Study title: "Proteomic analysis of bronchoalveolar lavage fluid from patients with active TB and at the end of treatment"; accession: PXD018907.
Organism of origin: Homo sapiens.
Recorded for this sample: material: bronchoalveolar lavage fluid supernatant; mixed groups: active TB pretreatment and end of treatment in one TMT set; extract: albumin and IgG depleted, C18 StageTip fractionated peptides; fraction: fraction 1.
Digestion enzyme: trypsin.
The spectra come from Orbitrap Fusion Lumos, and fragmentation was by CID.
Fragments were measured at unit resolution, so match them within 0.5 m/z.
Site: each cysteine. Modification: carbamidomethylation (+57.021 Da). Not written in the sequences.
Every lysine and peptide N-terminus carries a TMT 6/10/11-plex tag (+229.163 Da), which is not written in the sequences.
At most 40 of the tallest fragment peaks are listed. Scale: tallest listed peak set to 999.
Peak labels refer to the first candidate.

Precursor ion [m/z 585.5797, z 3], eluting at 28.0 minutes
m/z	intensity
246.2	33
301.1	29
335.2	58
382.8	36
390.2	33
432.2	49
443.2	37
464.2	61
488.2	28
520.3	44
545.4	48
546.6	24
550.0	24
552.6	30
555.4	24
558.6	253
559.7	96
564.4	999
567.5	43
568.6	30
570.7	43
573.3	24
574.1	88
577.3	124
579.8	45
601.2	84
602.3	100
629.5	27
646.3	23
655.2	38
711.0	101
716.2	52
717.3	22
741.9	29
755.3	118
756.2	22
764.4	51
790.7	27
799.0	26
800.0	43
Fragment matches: {"335.2": "y2", "382.8": "y5²⁺", "390.2": "b1", "432.2": "b5²⁺", "464.2": "y3", "520.3": "y7²⁺", "577.3": "y8²⁺", "601.2": "y4", "602.3": "b3", "646.3": "b8²⁺", "711.0": "b9²⁺", "764.4": "y5"}
Shortlist:
1) CPN(deam)NM(ox)QYHECR, probable
Elemental formula: C67[13C]4H108N21[15N]O24S3 | Mass error: -0.0 ppm | Bonds covered: 8 of 10 | From protein: Mucin-5AC (MUC5AC, P98088) | Neutral mass: 1753.717 Da